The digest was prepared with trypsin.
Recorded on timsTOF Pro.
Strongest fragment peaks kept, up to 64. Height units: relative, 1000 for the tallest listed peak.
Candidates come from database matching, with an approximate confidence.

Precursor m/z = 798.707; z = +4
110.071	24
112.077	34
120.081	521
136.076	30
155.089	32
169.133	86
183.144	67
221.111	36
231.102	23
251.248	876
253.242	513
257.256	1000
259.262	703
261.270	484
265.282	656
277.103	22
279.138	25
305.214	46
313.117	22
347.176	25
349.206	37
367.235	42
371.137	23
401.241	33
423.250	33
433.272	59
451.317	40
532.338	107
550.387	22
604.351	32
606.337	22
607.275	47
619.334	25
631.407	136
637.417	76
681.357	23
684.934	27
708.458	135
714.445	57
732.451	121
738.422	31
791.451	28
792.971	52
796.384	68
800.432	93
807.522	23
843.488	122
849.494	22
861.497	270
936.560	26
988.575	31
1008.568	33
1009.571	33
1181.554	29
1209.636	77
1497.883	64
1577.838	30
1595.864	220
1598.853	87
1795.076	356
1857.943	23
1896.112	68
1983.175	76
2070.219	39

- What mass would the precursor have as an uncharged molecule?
  3190.799 Da, which is the difference m/z − 1.00728 multiplied by 4.

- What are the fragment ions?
  - y1, 451.317
- y2, 550.387
- y3, 637.417
- y4, 708.458
- y5, 807.522
- y6, 936.560
- y7²⁺, 684.934
- y9²⁺, 792.971
- y11, 1795.076
- y12, 1896.112
- y13, 1983.175
- b1, 433.272
- b2, 532.338
- b3, 631.407
- b4, 732.451
- b5, 861.497
- b6, 1008.568
- b8, 1209.636
- b4-H2O, 714.445
- b5-H2O, 843.488
- immonium F, 120.081
- cleaved tag, 305.214
- b6 13C, 1009.571

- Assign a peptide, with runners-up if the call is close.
  (tmtpro)-QVVTEFNSSTPLSEK(tmtpro)EVASVK(tmtpro), probability 99%

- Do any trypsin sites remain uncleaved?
  Number missed: 1, directly after K15.

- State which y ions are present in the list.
  y1, y2, y3, y4, y5, y6, y7, y9, y11, y12 and y13.